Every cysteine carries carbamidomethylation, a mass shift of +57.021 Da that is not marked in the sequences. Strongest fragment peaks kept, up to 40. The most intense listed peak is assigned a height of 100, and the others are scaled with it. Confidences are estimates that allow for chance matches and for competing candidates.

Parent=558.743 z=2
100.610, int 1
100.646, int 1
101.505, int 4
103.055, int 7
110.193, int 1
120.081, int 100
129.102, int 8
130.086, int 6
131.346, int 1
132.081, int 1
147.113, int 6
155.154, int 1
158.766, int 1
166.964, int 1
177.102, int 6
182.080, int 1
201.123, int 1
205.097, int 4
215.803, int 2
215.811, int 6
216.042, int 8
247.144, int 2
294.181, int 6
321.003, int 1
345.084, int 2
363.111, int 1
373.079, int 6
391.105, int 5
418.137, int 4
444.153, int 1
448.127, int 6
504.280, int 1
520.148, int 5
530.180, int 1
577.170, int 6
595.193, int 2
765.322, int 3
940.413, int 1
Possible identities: {"FGFY(+79.97)EVFK": "high, 99%"}
Modifications: phosphorylation on Y4; Calculated monoisotopic mass: 1115.4729 Da; Share of listed intensity explained: 82%; Backbone bonds with an ion: 5 of 7; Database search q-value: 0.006; Source protein: Solute carrier family 25 member 3 (Slc25a3, Q8VEM8); Residues: 133-140; Organism: Mus musculus; Order not shown by the fragments: F1-G2, E5-V6
Matched peaks:
120.081  imm(F)
216.042  imm(Y(ph))
129.102  y1-H2O
577.170  internal GFY(+79.97)E
177.102  a2
294.181  y2
448.127  internal GFY(+79.97)
130.086  y1-NH3
373.079  internal Y(+79.97)E
147.113  y1
520.148  internal FY(+79.97)E
391.105  internal FY(+79.97)
205.097  b2
765.322  y5
345.084  internal Y(+79.97)E-CO
595.193  b4
247.144  internal VF
363.111  internal FY(+79.97)-CO
504.280  y4-H2O

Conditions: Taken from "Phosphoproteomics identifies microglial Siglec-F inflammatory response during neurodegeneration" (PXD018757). This one is from Mus musculus. The sample: method: TMT labelled, phosphopeptide enrichment, LC-MS/MS; extract: phosphotyrosine enrichment. The protease used was trypsin. Fragmentation used: HCD.